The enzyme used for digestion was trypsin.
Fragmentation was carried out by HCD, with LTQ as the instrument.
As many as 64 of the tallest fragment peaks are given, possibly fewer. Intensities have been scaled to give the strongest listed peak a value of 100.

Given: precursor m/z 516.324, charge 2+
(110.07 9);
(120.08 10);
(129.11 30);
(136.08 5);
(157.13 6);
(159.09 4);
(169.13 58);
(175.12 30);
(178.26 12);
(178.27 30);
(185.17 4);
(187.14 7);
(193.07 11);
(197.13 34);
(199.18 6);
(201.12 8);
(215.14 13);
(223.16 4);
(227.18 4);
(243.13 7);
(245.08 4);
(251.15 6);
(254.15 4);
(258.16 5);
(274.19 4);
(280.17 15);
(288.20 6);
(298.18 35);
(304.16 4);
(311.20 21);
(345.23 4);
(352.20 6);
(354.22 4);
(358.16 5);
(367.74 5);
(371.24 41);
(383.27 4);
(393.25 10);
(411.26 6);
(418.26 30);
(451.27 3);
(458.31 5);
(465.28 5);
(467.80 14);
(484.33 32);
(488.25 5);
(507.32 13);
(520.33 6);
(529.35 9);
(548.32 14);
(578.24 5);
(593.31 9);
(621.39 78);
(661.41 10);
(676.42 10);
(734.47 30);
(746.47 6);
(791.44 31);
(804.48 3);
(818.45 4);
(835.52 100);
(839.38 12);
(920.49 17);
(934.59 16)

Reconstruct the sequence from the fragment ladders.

Converting the precursor at m/z 516.324 (2+) to neutral mass gives 1030.633 Da.

For the y series, read from the C-terminus and start from water plus a proton (19.018):
y1 175.12: +156.10 = R
y2 274.19: +99.07 = V
y3 371.24: +97.05 = P
y4 484.33: +113.09 = L/I
y5 621.39: +137.06 = H
y6 734.47: +113.08 = L/I
y7 835.52: +101.05 = T
y8 934.59: +99.07 = V
Step from the final y ion to the whole peptide (MH+): 97.05 = P

b series, N-terminal residue first, counted from a proton (1.007):
b2 197.13: +196.12 = a gap that fits P + V (order open)
b3 298.18: +101.05 = T
b4 411.26: +113.08 = L/I
b5 548.32: +137.06 = H
b6 661.41: +113.09 = L/I
MH+ less water exceeds the last b ion by 352.22, corresponding to a gap of unknown composition

Peptide matched to the spectrum: PVTIHIPVR, computed mass 1030.629 Da. The steps do not tell L from I, so the letters chosen there are not shown by the ladders.

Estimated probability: 0.99
Peak assignments:
175.12	y1
274.19	y2
371.24	y3
484.33	y4
621.39	y5
311.20	y5^2
734.47	y6
367.74	y6^2
835.52	y7
418.26	y7^2
934.59	y8
467.80	y8^2
197.13	b2
298.18	b3
411.26	b4
548.32	b5
661.41	b6
354.22	y3-NH3
280.17	b3-H2O
393.25	b4-H2O
169.13	a2
383.27	a4
520.33	a5
507.32	parent-H2O^2
187.14	int. TI-CO
201.12	int. VT
215.14	int. TI
223.16	int. IH-CO
251.15	int. IH
352.20	int. TIH
451.27	int. VTIH
465.28	int. TIHI
110.07	H immonium